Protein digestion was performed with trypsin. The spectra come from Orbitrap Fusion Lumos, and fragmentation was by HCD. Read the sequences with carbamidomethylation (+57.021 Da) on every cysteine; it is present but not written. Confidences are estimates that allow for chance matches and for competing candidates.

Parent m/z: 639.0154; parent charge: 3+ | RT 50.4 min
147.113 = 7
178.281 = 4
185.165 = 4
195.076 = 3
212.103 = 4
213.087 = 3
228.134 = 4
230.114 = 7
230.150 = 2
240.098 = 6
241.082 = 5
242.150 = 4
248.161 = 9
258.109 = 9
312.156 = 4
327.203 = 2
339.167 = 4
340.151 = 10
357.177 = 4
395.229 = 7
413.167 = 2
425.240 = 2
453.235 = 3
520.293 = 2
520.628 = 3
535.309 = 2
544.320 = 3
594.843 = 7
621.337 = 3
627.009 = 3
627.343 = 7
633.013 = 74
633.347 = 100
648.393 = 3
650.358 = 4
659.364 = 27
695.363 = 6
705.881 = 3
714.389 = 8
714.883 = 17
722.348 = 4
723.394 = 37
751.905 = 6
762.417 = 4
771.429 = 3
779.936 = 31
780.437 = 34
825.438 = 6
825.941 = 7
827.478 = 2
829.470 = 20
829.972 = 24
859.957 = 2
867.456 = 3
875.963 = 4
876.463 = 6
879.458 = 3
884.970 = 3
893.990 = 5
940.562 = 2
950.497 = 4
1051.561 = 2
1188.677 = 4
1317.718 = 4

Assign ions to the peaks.
147.113: y1 +K, 248.161: y2 +T, 395.229: y3 +F, 827.478: y6 +RYI, 940.562: y7 +I, 544.320: y8^2+ +F, 1188.677: y9 +T, 594.843: y9^2+, 1317.718: y10 +E, 659.364: y10^2+, 723.394: y11^2+ +Q, 779.936: y12^2+ +L, 520.293: y12^3+, 829.470: y13^2+ +V, 893.990: y14^2+ +E, 258.109: b2 +QE, 357.177: b3 +V, 884.970: b14^2+, 230.150: y2-H2O, 535.309: y8-H2O^2+, 650.358: y10-H2O^2+, 714.389: y11-H2O^2+, 714.883: y11-NH3^2+, 771.429: y12-NH3^2+, 240.098: b2-H2O, 241.082: b2-NH3, 339.167: b3-H2O, 340.151: b3-NH3, 453.235: b4-NH3, 695.363: b11-H2O^2+, 751.905: b12-H2O^2+, 825.438: b13-H2O^2+, 875.963: b14-H2O^2+, 876.463: b14-NH3^2+, 230.114: a2, 633.013: precursor-H2O^3+, 633.347: precursor-NH3^3+, 242.150: internal-LQ, 520.628: y12^3+ isotope, 780.437: y12^2+ isotope, 825.941: b13-H2O^2+ isotope, 829.972: y13^2+ isotope

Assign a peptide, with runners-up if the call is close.
QEVLQETFIRYIFTK [0.99]